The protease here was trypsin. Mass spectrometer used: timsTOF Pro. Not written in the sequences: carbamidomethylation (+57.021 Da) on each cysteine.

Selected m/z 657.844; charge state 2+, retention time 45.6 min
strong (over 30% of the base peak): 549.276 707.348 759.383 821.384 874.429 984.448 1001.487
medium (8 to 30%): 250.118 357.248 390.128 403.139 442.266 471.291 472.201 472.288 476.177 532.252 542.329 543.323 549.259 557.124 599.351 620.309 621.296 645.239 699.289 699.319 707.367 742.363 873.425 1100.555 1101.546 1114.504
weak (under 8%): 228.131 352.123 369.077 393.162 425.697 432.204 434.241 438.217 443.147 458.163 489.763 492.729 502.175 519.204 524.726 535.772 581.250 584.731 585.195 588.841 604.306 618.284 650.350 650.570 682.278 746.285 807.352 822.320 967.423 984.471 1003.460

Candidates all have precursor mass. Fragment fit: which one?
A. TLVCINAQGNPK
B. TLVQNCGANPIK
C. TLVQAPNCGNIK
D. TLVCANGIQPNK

Choice B (TLVQNCGANPIK). Matched b and y ions: 2 for A, 9 for B, 4 for C and 3 for D.

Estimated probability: 99%
Peak annotations: 357.248 [y3] | 471.291 [y4] | 542.329 [y5] | 599.351 [y6] | 759.383 [y7] | 873.425 [y8] | 1001.487 [y9] | 1100.555 [y10] | 442.266 [b4] | 742.363 [y7-NH3] | 984.448 [y9-NH3] | 492.729 [y9-NH3 2+] | 699.319 [b6-NH3] | 403.139 [QNC internal]